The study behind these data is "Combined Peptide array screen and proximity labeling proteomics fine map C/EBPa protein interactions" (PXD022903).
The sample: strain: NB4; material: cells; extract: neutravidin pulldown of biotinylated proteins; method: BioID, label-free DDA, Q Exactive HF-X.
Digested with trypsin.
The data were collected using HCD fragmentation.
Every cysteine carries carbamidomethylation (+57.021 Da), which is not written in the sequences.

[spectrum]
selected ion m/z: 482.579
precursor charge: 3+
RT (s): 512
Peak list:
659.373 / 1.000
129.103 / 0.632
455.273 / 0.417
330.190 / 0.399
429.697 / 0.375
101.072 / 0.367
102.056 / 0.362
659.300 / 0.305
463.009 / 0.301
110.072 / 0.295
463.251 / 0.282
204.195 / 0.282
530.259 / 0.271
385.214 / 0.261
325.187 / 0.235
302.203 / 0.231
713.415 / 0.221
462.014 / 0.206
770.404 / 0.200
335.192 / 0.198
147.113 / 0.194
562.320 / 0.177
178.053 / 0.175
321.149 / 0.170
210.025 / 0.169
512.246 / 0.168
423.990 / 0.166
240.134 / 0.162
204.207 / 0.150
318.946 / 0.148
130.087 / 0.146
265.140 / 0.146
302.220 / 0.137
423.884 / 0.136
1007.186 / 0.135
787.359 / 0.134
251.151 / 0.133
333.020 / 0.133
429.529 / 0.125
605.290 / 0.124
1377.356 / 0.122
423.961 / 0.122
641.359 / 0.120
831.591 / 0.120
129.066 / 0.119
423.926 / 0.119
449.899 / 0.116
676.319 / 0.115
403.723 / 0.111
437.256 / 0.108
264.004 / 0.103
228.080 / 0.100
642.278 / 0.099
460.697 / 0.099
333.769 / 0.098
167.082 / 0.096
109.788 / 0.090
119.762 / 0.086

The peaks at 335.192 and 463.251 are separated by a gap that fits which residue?
The residue mass of glutamine (Q) is 128.059, which matches the gap of 128.059.

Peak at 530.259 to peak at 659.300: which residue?
That is a gap of 129.041, so it matches glutamate (E) (residue mass 129.043).

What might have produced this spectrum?
KEGNTEQPVQTSK (99%)

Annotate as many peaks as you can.
101.072: immonium Q
102.056: immonium E
129.103: y1-H2O+
130.087: y1-NH3+
147.113: y1+
240.134: b2-H2O+
321.149: b6-H2O++
325.187: internal-QPV
330.190: y6++
335.192: y3+
385.214: y7-H2O++
463.251: y4+
512.246: b5-H2O+
530.259: b5+
562.320: y5+
641.359: y6-H2O+
642.278: b6-NH3+
659.300: b6+
659.373: y6+
770.404: y7-NH3+
787.359: b7+

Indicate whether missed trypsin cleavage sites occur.
The peptide has 1, after K1.

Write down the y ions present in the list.
y1, y3, y4, y5 and y6.

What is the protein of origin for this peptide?
REST corepressor 3 (RCOR3, Q9P2K3), residues 181 to 193.

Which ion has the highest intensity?
The m/z 659.373 peak is y6+, meaning the last 6 residues (PVQTSK), charge 1+.